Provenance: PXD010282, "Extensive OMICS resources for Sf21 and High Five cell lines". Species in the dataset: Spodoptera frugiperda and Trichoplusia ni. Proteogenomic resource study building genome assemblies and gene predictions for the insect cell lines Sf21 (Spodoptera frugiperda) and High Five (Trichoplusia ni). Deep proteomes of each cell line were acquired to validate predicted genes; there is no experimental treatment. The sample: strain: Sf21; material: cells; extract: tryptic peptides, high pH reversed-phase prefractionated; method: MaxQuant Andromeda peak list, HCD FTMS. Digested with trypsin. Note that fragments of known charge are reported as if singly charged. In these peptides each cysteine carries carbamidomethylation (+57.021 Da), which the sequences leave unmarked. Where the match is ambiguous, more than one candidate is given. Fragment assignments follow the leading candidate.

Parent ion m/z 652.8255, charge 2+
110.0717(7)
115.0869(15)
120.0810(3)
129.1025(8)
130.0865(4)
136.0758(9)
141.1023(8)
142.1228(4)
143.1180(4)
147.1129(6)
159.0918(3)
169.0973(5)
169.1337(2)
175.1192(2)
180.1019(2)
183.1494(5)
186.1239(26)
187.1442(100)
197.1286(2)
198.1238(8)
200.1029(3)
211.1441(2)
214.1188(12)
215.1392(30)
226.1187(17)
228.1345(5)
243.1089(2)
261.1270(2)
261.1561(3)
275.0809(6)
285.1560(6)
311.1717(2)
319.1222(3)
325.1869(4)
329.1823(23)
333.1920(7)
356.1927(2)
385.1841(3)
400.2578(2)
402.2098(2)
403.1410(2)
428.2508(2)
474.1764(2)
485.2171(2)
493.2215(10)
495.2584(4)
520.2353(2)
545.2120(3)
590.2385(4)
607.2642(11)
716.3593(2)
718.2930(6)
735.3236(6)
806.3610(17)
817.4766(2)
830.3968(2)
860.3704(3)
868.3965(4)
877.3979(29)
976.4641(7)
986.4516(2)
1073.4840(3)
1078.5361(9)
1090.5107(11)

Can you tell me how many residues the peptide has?
The peptide has 11 residues.

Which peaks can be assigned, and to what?
147.1129 [y1] | 333.1920 [y2] | 493.2215 [y3] | 607.2642 [y4] | 735.3236 [y5] | 806.3610 [y6] | 877.3979 [y7] | 976.4641 [y8] | 1090.5107 [y9] | 215.1392 [b2] | 329.1823 [b3] | 428.2508 [b4] | 129.1025 [y1-18] | 130.0865 [y1-17] | 590.2385 [y4-17] | 718.2930 [y5-17] | 860.3704 [y7-17] | 1073.4840 [y9-17] | 197.1286 [b2-18] | 311.1717 [b3-18] | 187.1442 [a2] | 400.2578 [a4] | 186.1239 [internal NV-28] | 200.1029 [internal AQ] | 214.1188 [internal NV] | 228.1345 [internal IN] | 243.1089 [internal QN] | 275.0809 [internal NC] | 285.1560 [internal NVA] | 356.1927 [internal NVAA] | 385.1841 [internal AAQN] | 403.1410 [internal QNC] | 474.1764 [internal AQNC] | 159.0918 [immonium W]

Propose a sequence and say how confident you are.
TINVAAQNCWK (confident)

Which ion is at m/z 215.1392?
The signal at m/z 215.1392 is annotated b2: the first 2 residues (TI), charge 1+.

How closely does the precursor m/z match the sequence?
Referenced to the computed m/z of 652.8244, the error is +1.6 ppm.